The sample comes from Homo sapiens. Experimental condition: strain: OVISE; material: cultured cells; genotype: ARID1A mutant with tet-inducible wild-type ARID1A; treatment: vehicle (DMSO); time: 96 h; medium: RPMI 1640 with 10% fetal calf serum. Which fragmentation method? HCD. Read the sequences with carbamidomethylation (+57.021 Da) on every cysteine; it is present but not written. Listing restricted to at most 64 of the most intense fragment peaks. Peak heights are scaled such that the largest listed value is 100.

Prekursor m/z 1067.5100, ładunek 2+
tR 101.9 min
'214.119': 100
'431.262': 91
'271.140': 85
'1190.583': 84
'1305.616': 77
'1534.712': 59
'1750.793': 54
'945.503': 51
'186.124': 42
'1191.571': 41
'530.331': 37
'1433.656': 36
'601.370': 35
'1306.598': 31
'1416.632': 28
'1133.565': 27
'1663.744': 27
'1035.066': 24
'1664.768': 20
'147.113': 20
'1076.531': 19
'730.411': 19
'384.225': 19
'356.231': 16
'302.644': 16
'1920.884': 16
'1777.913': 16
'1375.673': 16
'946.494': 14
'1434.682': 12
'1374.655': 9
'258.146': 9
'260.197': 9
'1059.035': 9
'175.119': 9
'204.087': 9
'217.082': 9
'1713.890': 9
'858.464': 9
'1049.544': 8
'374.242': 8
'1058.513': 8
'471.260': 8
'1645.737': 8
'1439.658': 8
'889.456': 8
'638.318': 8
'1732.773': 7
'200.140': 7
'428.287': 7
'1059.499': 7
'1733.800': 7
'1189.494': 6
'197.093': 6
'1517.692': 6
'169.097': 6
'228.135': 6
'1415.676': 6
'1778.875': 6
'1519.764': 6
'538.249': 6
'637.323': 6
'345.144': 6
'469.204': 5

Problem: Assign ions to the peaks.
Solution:
b2 214.119
y4 431.262
b3 271.140
y12 1190.583
y13 1305.616
y15 1534.712
y17 1750.793
y9 945.503
a2 186.124
y5 530.331
y14 1433.656
y6 601.370
y14-NH3 1416.632
y11 1133.565
y16 1663.744
y1 147.113
y10 1076.531
y7 730.411
b4 384.225
y3-H2O 356.231
y19 1920.884
int GLS 258.146
y2 260.197
int SE 217.082
y8 858.464
y3 374.242
p-H2O++ 1058.513
b5 471.260
y16-H2O 1645.737
y17-H2O 1732.773
int NI-CO 200.140
y10-NH3 1059.499
b2-NH3 197.093
y15-NH3 1517.692
int NI 228.135
y14-H2O 1415.676
int TQN(+0.98) 345.144

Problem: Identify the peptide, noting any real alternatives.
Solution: NVGLSETQN(+0.98)GGMSQEAVGNIK
Match confidence: 0.99

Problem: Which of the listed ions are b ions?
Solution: b2, b3, b4 and b5.